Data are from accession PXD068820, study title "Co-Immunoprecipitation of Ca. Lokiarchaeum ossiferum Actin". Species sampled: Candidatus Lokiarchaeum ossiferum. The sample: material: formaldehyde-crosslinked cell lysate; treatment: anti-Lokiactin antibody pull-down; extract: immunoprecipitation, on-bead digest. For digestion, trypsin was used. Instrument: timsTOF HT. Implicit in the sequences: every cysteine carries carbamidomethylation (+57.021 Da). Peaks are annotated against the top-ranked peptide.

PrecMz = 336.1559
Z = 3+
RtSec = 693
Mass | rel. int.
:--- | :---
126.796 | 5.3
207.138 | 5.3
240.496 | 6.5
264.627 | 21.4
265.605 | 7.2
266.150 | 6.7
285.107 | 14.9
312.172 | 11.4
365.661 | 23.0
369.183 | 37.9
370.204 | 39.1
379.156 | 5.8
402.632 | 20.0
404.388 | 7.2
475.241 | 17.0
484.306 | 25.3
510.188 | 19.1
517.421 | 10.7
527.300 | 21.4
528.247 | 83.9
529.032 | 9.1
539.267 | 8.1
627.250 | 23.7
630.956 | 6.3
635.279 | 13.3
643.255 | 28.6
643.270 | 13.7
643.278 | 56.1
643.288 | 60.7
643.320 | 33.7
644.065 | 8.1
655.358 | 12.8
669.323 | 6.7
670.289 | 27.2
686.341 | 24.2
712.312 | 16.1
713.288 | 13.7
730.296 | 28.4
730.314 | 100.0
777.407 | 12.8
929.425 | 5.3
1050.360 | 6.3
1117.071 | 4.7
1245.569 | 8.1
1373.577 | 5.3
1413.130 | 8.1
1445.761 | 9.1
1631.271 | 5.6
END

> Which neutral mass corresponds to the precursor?
It is 1005.446 Da, since (m/z − 1.00728) × 3 gives that value.

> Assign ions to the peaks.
{"312.172": "y2 +HR", "528.247": "y4 +SE", "264.627": "y4++", "643.278": "y5 +D", "730.314": "y6 +S", "365.661": "y6++", "712.312": "y6-H2O", "713.288": "y6-NH3"}

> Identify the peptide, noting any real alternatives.
IYSDSEHR (95%)

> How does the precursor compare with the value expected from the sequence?
m/z (calc) = 336.1578; error = -5.7 ppm.

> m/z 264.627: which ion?
The annotation at m/z 264.627 is y4++, which stands for the last 4 residues (SEHR), charge 2+.

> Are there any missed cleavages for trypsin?
Missed cleavages: none.